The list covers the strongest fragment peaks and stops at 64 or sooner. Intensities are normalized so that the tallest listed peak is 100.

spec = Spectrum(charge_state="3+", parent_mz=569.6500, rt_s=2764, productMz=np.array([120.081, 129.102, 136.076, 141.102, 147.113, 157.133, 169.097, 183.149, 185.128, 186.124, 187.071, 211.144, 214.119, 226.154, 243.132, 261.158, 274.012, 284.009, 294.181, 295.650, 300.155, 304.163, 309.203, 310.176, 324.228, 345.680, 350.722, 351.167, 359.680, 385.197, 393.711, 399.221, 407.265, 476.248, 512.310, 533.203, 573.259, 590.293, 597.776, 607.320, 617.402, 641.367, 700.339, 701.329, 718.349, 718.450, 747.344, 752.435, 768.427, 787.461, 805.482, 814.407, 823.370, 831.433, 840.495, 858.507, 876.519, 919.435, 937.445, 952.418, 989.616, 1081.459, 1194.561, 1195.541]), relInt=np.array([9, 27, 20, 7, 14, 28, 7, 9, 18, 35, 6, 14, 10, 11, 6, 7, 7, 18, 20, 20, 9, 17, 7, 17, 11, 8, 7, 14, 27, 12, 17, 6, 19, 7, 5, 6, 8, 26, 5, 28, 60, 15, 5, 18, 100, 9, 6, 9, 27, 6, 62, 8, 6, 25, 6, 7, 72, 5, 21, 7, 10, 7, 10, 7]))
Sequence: KPSYNQLASTPIIFK
Posterior probability: 0.90
Mods: none
Chemical formula: C80H127N19O22
Calculated mass: 1705.9403 Da
Matched intensity: 65%
Bond coverage: 11 of 14
Stretches of unproven order: K1-P2, S3-Y4, P11-I12
Ions assigned:
120.08 → immonium F
129.10 → y1-H2O
136.08 → immonium Y
147.11 → y1
157.13 → internal LA-CO
183.15 → internal PI-CO
185.13 → internal LA
211.14 → internal PI
226.15 → b2
261.16 → internal IF
294.18 → y2
295.65 → b5 2+
309.20 → y5 2+
324.23 → internal PII
350.72 → y6-H2O 2+
351.17 → b6-NH3 2+
359.68 → b6 2+
399.22 → internal STPI
407.27 → y3
476.25 → b4
590.29 → b5
617.40 → y5
700.34 → b6-H2O
701.33 → b6-NH3
718.35 → b6
718.45 → y6
805.48 → y7
814.41 → b7-NH3
831.43 → b7
858.51 → y8-H2O
876.52 → y8

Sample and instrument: Derived from Homo sapiens. Digestion: trypsin. Precursors were fragmented using HCD.